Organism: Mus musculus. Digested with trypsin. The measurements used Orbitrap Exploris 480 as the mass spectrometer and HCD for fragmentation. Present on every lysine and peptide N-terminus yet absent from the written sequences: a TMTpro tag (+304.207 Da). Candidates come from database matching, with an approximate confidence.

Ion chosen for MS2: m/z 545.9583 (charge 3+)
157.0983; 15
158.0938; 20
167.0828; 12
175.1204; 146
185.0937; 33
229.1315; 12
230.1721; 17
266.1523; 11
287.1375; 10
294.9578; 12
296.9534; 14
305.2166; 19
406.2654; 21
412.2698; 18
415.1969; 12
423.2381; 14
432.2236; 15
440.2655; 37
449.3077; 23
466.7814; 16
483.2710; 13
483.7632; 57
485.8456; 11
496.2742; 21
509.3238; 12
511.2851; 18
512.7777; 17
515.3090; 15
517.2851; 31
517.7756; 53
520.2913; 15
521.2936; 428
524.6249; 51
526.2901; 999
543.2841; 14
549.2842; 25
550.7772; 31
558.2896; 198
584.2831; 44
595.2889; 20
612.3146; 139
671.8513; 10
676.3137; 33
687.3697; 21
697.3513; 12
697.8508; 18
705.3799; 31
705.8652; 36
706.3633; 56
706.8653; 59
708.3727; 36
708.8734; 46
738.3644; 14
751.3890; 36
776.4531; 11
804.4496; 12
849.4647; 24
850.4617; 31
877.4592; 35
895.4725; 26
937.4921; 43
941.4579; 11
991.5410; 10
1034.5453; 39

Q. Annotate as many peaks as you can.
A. 175.1204 = y1; 432.2236 = y3; 676.3137 = y5; 558.2896 = y9^2+; 406.2654 = b1; 521.2936 = b2; 705.3799 = b4; 804.4496 = b5; 158.0938 = y1-17; 287.1375 = y2-17; 415.1969 = y3-17; 612.3146 = y5-64; 526.2901 = y9-64^2+; 549.2842 = y9-18^2+; 687.3697 = b4-18; 776.4531 = a5; 524.6249 = parent-64^3+; 440.2655 = int PSVR; 305.2166 = tag ion

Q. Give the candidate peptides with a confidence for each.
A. TDPSVRPM(+15.99)QER
Reliability: 99%

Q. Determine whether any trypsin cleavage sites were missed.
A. Count: 0.

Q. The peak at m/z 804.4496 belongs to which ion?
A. At m/z 804.4496 the ion is b5, which denotes the first 5 residues (TDPSV), charge 1+.

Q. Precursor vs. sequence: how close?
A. The theoretical m/z is 545.9530, which gives an error of +9.8 ppm.